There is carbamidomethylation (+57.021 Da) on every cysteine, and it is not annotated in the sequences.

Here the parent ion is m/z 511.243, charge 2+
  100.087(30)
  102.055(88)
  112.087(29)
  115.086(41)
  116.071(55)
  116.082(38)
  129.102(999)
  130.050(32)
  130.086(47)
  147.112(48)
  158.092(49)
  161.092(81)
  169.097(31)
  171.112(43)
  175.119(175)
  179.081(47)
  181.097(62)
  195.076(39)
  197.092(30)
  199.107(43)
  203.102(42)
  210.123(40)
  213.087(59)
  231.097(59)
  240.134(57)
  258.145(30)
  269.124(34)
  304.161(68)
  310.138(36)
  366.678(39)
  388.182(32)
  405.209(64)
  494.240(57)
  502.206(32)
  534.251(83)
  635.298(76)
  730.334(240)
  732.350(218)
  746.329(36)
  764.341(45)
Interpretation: EKEEETTR
Confidence: 0.98
Next best: none close
Formula: C40H68N12O19
Theoretical neutral mass: 1020.4724 Da
Cleavages seen: 3 of 7
Observed mass: 1020.471 Da
What each peak is: [(102.055, "a1"), (112.087, "immonium R-NH3"), (158.092, "y1-NH3"), (175.119, "y1"), (240.134, "b2-H2O"), (258.145, "b2"), (635.298, "y5"), (764.341, "y6")]

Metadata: Peptides were produced with trypsin as the protease. MS/MS on Q Exactive, fragmentation by HCD.